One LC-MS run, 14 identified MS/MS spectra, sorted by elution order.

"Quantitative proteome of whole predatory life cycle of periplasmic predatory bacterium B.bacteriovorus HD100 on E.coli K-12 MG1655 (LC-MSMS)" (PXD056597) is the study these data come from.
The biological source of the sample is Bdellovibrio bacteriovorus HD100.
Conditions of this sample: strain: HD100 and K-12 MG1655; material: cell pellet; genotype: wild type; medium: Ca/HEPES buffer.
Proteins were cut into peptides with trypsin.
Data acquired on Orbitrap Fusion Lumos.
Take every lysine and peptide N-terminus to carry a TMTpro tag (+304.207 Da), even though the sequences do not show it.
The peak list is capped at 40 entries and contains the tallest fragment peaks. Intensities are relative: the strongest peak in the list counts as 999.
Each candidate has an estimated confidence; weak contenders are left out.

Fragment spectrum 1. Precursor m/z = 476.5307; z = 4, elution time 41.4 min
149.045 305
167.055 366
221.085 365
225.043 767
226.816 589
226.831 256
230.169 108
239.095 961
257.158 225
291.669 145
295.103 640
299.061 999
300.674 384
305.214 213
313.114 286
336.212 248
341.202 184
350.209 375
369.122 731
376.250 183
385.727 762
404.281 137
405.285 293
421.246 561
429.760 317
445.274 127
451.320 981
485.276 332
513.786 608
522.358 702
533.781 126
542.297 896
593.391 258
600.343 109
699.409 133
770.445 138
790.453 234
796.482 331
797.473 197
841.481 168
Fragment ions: 451.320 [y(1) +K], 522.358 [y(2) +A], 593.391 [y(3) +A], 376.250 [b(1) +A], 257.158 [b(2)^2 +H], 600.343 [b(3) +S], 300.674 [b(3)^2], 699.409 [b(4) +V], 350.209 [b(4)^2], 770.445 [b(5) +A], 385.727 [b(5)^2], 841.481 [b(6) +A], 421.246 [b(6)^2], 485.276 [b(7)^2 +Q], 513.786 [b(8)^2 +G], 542.297 [b(9)^2 +G], 291.669 [b(3)-H2O^2], 341.202 [b(4)-H2O^2], 533.781 [b(9)-NH3^2], 305.214 [cleaved tag]
Peptide candidates: {"AHSVAAQGGINAAK": "99%"}
Modified residues: only the fixed ones
Error: +0.2 ppm
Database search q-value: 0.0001

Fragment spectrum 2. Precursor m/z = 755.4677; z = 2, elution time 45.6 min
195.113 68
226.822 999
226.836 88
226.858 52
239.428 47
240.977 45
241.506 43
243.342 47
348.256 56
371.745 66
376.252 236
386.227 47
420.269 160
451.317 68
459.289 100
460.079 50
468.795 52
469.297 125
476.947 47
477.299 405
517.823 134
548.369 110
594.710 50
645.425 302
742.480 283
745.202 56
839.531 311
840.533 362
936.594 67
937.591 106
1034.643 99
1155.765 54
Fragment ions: 451.317 [y(1) +K], 548.369 [y(2) +P], 645.425 [y(3) +P], 742.480 [y(4) +P], 371.745 [y(4)^2], 839.531 [y(5) +P], 420.269 [y(5)^2], 468.795 [y(6)^2 +P], 376.252 [b(1) +A], 477.299 [b(2) +T], 459.289 [b(2)-H2O], 348.256 [a(1)], 195.113 [int PP]
Peptide candidates: {"ATPPPPPPK": "99%"}
Modified residues: only the fixed ones
Error: -0.2 ppm
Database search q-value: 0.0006

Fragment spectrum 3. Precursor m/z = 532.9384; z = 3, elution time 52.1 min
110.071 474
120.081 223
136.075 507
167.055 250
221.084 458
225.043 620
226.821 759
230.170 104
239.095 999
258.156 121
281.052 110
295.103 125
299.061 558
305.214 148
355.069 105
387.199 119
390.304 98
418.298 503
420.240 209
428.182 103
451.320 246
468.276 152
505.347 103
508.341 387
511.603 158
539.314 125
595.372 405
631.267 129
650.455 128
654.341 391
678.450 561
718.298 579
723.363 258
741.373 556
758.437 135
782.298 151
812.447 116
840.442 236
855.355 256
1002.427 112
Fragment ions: 782.298 [y(6)], 418.298 [b(1) +I], 678.450 [b(3) +IF], 258.156 [y(2)-CH4SO], 387.199 [y(3)-CH4SO], 631.267 [y(5)-CH4SO], 718.298 [y(6)-CH4SO], 855.355 [y(7)-CH4SO], 1002.427 [y(8)-CH4SO], 390.304 [a(1)], 650.455 [a(3)], 511.603 [precursor-CH4SO^3], 110.071 [imm. H], 120.081 [imm. F], 305.214 [cleaved tag]
Peptide candidates: {"IIFHSEDEM[Oxidation]R": "90%"}
Modified residues: oxidation on M9
Error: -0.3 ppm
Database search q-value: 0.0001

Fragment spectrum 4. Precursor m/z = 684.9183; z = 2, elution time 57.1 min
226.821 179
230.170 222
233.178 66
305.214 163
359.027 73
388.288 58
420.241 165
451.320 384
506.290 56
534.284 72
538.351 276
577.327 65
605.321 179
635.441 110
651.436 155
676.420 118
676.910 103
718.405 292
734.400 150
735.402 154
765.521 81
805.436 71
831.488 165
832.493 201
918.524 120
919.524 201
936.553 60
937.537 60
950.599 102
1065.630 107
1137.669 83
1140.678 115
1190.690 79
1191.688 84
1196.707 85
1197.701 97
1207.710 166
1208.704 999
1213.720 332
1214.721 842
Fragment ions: 451.320 [y(1) +K], 538.351 [y(2) +S], 651.436 [y(3) +L], 420.241 [b(1) +D], 534.284 [b(2) +N], 605.321 [b(3) +A], 718.405 [b(4) +L], 831.488 [b(5) +L], 918.524 [b(6) +S], 506.290 [a(2)], 577.327 [a(3)], 305.214 [cleaved tag]
Peptide candidates: {"DNALLSK": "99%"}
Modified residues: only the fixed ones
Error: -3.6 ppm
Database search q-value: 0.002

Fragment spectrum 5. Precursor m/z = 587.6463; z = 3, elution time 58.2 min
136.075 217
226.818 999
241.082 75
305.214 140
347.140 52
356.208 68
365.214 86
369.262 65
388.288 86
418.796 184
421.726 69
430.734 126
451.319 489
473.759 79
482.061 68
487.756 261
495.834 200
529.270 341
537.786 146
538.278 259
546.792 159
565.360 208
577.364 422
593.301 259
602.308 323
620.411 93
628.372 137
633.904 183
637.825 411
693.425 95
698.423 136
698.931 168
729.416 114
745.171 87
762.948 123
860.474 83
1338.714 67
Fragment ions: 628.372 [b(3) +SHV], 729.416 [b(4) +T], 365.214 [b(4)^2], 430.734 [b(5)^2 +M], 487.756 [b(6)^2 +N], 538.278 [b(7)^2 +T], 602.308 [b(8)^2 +Q], 637.825 [b(9)^2 +A], 356.208 [b(4)-H2O^2], 421.726 [b(5)-H2O^2], 529.270 [b(7)-H2O^2], 593.301 [b(8)-H2O^2], 347.140 [int TMN], 305.214 [cleaved tag]
Peptide candidates: {"SHVTMNTQALQLN": "99%"}
Modified residues: only the fixed ones
Error: -2.3 ppm
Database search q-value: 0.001

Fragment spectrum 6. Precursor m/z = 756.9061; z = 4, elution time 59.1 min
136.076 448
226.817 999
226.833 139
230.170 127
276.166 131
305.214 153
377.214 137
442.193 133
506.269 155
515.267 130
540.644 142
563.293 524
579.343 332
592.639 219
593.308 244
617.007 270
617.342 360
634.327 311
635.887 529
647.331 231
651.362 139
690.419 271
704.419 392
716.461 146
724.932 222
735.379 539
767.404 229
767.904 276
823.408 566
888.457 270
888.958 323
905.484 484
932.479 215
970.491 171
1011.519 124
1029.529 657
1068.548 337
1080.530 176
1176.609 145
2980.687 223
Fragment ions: 932.479 [y(9)], 1029.529 [y(10) +P], 515.267 [y(10)^2], 1176.609 [y(11) +F], 579.343 [b(4)^2], 635.887 [b(5)^2 +L], 704.419 [b(6)^2 +H], 617.007 [b(10)^3], 1011.519 [y(10)-H2O], 506.269 [y(10)-H2O^2], 442.193 [int PNTE], 136.076 [imm. Y], 305.214 [cleaved tag], 617.342 [b(10)^3+i]
Peptide candidates: {"KYQELHPNTEFPGTATIQADR": "90%"}
Modified residues: only the fixed ones
Error: -0.3 ppm
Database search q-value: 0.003

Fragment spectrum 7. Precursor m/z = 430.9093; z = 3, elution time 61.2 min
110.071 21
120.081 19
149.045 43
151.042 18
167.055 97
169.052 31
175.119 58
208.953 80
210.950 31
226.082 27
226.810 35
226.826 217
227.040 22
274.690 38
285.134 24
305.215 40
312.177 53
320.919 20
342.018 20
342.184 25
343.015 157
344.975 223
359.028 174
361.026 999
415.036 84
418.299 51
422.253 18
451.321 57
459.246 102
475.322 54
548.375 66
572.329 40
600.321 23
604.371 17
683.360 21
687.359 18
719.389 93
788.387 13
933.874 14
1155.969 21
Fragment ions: 175.119 [y(1) +R], 312.177 [y(2) +H], 459.246 [y(3) +F], 572.329 [y(4) +I], 687.359 [y(5) +D], 418.299 [b(1) +I], 475.322 [b(2) +G], 604.371 [b(3) +E], 719.389 [b(4) +D], 110.071 [imm. H], 120.081 [imm. F], 305.215 [cleaved tag]
Peptide candidates: {"IGEDIFHR": "99%"}
Modified residues: only the fixed ones
Error: +0.6 ppm
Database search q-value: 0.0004

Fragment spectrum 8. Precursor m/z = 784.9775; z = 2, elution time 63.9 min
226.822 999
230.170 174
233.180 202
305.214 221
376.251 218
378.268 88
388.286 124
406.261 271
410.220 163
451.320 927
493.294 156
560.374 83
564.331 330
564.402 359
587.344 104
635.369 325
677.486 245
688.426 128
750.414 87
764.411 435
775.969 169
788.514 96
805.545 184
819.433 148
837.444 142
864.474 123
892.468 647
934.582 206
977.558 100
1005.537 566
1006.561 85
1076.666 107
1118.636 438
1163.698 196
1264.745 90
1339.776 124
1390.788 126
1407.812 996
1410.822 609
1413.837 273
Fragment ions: 451.320 [y(1) +K], 564.402 [y(2) +L], 677.486 [y(3) +L], 805.545 [y(4) +Q], 934.582 [y(5) +E], 1076.666 [y(7) +AA], 1163.698 [y(8) +S], 406.261 [b(1) +T], 493.294 [b(2) +S], 564.331 [b(3) +A], 635.369 [b(4) +A], 764.411 [b(5) +E], 892.468 [b(6) +Q], 1118.636 [b(8) +LL], 788.514 [y(4)-NH3], 378.268 [a(1)], 864.474 [a(6)], 775.969 [precursor-H2O^2], 305.214 [cleaved tag]
Peptide candidates: {"TSAAEQLLK": "99%"}
Modified residues: only the fixed ones
Error: -1.7 ppm
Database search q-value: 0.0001

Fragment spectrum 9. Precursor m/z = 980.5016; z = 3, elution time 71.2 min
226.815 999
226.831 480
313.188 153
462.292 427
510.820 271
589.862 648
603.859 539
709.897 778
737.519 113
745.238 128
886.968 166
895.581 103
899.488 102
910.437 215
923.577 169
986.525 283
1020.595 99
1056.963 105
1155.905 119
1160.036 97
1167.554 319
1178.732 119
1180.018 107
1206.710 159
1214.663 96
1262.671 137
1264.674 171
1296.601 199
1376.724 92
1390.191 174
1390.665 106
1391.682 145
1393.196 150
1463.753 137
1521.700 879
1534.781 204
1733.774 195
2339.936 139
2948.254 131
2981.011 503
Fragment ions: 910.437 [y(7)], 1167.554 [y(9) +WA], 1296.601 [y(10) +E], 1521.700 [y(12) +PQ], 1733.774 [y(14) +PD], 737.519 [b(1) +K], 923.577 [b(3) +GE], 462.292 [b(3)^2], 510.820 [b(4)^2 +P], 1206.710 [b(5) +W], 603.859 [b(5)^2], 709.897 [b(7)^2 +PD], 886.968 [b(10)^2 +PQE], 895.581 [a(3)]
Peptide candidates: {"KGEPWPDPQEWASYQTQQR": "90%"}
Modified residues: only the fixed ones
Error: -1.0 ppm
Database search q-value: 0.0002

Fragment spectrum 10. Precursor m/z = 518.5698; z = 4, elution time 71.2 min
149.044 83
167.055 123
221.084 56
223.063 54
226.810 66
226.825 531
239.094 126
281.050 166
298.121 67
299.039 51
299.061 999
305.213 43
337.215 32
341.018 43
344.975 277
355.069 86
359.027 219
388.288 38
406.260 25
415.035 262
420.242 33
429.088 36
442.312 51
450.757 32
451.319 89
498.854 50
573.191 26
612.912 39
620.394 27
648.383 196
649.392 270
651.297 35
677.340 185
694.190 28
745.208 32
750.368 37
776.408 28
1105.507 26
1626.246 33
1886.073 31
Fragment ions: 451.319 [y(1) +K], 442.312 [y(2)^2 +K], 498.854 [y(3)^2 +L], 612.912 [y(5)^2 +DL], 420.242 [b(1) +D], 677.340 [b(3) +QE], 776.408 [b(4) +V], 305.213 [cleaved tag]
Peptide candidates: {"DQEVADLLKK": "90%"}
Modified residues: only the fixed ones
Error: -0.3 ppm
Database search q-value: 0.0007

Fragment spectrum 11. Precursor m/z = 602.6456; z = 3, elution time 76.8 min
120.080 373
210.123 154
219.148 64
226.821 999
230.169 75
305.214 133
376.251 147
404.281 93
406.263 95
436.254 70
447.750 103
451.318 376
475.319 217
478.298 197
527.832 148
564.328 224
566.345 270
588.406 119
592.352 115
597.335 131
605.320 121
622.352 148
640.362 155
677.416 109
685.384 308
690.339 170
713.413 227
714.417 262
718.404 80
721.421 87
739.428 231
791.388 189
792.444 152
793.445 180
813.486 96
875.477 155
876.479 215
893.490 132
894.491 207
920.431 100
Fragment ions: 690.339 [y(6)], 791.388 [y(7) +T], 920.431 [y(8) +E], 406.263 [b(1) +T], 640.362 [b(3) +FS], 739.428 [b(4) +V], 622.352 [b(3)-H2O], 721.421 [b(4)-H2O], 120.080 [imm. F], 305.214 [cleaved tag]
Peptide candidates: {"TFSVFETGESLER": "99%"}
Modified residues: only the fixed ones
Error: -1.0 ppm
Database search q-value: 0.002
Likely interfering peptide: ASTLDTVVFDK, 3+, precursor 602.02. Ions: 451.318 [y(1)], 564.328 [b(3)], 566.345 [y(2)], 677.416 [b(4)], 713.413 [y(3)], 792.444 [b(5)], 893.490 [b(6)]

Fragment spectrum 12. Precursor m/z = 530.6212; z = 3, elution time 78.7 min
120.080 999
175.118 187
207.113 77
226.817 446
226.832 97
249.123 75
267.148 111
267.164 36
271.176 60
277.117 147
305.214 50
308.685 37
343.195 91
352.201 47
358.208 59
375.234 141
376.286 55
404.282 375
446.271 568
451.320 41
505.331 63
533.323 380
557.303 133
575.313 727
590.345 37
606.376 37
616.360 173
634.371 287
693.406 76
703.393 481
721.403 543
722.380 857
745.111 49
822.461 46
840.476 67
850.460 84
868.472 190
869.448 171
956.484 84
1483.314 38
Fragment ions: 175.118 [y(1) +R], 375.234 [y(3) +SL], 446.271 [y(4) +A], 575.313 [y(5) +E], 722.380 [y(6) +F], 869.448 [y(7) +F], 956.484 [y(8) +S], 404.282 [b(1) +V], 533.323 [b(2) +E], 634.371 [b(3) +T], 721.403 [b(4) +S], 868.472 [b(5) +F], 271.176 [y(2)-NH3], 358.208 [y(3)-NH3], 557.303 [y(5)-H2O], 616.360 [b(3)-H2O], 703.393 [b(4)-H2O], 850.460 [b(5)-H2O], 376.286 [a(1)], 505.331 [a(2)], 606.376 [a(3)], 693.406 [a(4)], 840.476 [a(5)], 249.123 [int FE-CO], 277.117 [int FE], 120.080 [imm. F], 305.214 [cleaved tag]
Peptide candidates: {"VETSFFEASLR": "99%"}
Modified residues: only the fixed ones
Error: -0.2 ppm
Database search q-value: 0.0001

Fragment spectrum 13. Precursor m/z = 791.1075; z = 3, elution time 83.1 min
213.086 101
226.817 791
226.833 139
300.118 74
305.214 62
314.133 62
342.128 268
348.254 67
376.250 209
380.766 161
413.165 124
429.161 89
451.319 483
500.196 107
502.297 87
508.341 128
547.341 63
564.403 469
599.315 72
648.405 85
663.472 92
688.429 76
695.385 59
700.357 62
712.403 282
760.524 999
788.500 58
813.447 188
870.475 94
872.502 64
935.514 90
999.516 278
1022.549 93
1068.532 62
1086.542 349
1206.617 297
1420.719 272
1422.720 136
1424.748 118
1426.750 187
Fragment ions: 451.319 [y(1) +K], 564.403 [y(2) +L], 663.472 [y(3) +V], 760.524 [y(4) +P], 380.766 [y(4)^2], 599.315 [b(2) +M[Oxidation]F], 712.403 [b(3) +I], 813.447 [b(4) +T], 870.475 [b(5) +G], 999.516 [b(6) +E], 1086.542 [b(7) +S], 648.405 [b(3)-CH4SO], 935.514 [b(6)-CH4SO], 1022.549 [b(7)-CH4SO], 1068.532 [b(7)-H2O], 213.086 [int PD], 300.118 [int SPD], 314.133 [int ESP], 342.128 [int PDE], 413.165 [int PDEA], 429.161 [int ESPD], 305.214 [cleaved tag]
Peptide candidates: {"M[Oxidation]FITGESPDEALPVLK": "99%"}
Modified residues: oxidation on M1
Error: +0.2 ppm
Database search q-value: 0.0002

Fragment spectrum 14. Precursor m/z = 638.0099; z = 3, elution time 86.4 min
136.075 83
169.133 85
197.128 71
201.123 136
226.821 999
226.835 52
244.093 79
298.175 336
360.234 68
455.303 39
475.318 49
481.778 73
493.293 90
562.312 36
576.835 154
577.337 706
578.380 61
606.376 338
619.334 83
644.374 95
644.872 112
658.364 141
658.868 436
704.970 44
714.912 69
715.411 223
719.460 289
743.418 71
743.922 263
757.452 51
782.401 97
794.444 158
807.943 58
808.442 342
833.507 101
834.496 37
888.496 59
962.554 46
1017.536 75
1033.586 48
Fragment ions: 644.374 [y(5)], 757.452 [y(6) +L], 888.496 [y(7) +M], 1017.536 [y(8) +E], 562.312 [b(2) +EQ], 619.334 [b(3) +G], 782.401 [b(4) +Y], 136.075 [imm. Y]
Peptide candidates: {"EQGYIEMLLLNER": "90%"}
Modified residues: only the fixed ones
Error: -0.9 ppm
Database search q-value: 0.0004